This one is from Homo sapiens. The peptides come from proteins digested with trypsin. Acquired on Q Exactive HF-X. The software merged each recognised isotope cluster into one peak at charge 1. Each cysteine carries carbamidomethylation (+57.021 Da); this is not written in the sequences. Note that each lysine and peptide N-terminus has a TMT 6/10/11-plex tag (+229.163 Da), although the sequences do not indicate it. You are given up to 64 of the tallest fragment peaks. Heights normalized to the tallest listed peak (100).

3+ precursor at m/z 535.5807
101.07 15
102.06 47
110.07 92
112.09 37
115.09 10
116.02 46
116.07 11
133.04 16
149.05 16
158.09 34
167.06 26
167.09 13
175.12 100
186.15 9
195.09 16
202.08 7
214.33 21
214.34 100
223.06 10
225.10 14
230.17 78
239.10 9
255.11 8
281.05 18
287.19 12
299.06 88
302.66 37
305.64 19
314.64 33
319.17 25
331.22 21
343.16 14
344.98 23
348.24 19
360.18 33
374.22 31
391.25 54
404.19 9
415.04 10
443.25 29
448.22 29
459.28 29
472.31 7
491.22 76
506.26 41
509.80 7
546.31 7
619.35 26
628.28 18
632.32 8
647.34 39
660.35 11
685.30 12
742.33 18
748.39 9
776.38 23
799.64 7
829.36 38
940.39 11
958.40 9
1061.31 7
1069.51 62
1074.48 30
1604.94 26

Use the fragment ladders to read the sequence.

At charge 3+, a precursor m/z of 535.5807 gives a neutral mass of 1603.720 Da.

Here is the y series, read from the C-terminus and starting from water plus a proton (19.018):
y1 175.12: +156.10 = R
y3 404.19: +229.07 = possibly D + N
y4 491.22: +87.03 = S
y5 628.28: +137.06 = H
y6 685.30: +57.02 = G
y7 742.33: +57.03 = G
y8 829.36: +87.03 = S
y9 958.40: +129.04 = E
From the final y ion to the full peptide (MH+): 646.33 = unidentified residues

b series, read from the N-terminus, beginning at a proton (1.007):
b1 287.19: +286.18 = G with the terminal +229.16
b2 374.22: +87.03 = S
b4 647.34: +273.12 = possibly C(+57.02) + L/I, or S + W
b5 776.38: +129.04 = E

The steps fix GS[gap 273.12]ESGGHS[gap 229.07]R, where a mass stands for residues that they leave open.

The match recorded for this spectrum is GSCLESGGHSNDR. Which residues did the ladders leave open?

273.12 Da is C[+57.0215]L, whose residues add up to 273.115.
229.07 Da is ND, whose residues add up to 229.070.
Total: 1603.721 Da calculated, 1603.720 Da from the precursor.

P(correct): 0.99
Assigned peaks:
mz,ion
175.12,y(1)
110.07,imm. H
230.17,cleaved tag
491.22,y(4)
102.06,imm. E
506.26,a(3)
647.34,b(4)
829.36,y(8)
112.09,imm. R-NH3
158.09,y(1)-NH3
314.64,y(5)++
374.22,b(2)
619.35,a(4)
776.38,b(5)
305.64,y(5)-H2O++
742.33,y(7)
628.28,y(5)
133.04,imm. C(cam)
343.16,y(6)++
685.30,y(6)
287.19,b(1)
940.39,y(9)-H2O
748.39,a(5)
404.19,y(3)
958.40,y(9)
202.08,internal-SGG